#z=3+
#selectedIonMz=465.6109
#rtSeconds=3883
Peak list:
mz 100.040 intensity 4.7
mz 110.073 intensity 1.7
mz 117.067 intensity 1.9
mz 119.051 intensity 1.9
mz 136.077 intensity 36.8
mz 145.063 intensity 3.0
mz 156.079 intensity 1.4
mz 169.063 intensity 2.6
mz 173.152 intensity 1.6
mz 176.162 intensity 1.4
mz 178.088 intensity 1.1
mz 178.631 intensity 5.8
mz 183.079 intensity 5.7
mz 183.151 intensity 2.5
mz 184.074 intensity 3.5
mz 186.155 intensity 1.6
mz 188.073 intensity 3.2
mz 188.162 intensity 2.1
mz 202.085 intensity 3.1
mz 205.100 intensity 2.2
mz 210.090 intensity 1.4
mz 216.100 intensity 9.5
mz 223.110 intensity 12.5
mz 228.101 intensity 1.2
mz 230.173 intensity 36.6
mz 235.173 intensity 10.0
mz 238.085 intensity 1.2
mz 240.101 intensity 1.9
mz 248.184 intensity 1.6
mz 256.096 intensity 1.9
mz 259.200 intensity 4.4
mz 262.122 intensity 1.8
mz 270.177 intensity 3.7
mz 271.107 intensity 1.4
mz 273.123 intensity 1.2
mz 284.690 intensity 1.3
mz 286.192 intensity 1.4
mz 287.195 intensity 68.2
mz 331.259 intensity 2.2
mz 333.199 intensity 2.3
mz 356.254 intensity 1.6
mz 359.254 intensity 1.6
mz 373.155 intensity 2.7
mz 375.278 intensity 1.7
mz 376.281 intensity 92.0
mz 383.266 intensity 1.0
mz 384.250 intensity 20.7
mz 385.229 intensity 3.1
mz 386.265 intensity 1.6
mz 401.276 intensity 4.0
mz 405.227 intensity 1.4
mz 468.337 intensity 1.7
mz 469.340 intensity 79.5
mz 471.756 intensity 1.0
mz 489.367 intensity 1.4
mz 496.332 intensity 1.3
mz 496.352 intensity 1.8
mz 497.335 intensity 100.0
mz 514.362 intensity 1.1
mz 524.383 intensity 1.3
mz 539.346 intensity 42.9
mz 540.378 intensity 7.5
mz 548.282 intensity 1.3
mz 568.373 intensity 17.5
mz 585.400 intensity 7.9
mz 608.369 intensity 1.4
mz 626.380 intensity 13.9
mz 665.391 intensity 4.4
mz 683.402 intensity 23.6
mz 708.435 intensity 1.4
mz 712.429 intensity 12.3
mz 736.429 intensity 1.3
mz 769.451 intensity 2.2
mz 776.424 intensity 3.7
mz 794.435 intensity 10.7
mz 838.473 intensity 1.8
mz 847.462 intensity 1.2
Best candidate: unknown
Precursor neutral mass: 1393.811 Da

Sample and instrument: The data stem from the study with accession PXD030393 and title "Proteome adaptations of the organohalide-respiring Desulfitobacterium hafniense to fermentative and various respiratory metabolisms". This one is from Desulfitobacterium hafniense DCB-2. Conditions of this sample: strain: DCB-2; material: cells; extract: OFF-Gel peptide fraction; fraction: 12. Enzyme used for proteolysis: trypsin. Which instrument and fragmentation? Orbitrap Fusion Lumos and HCD.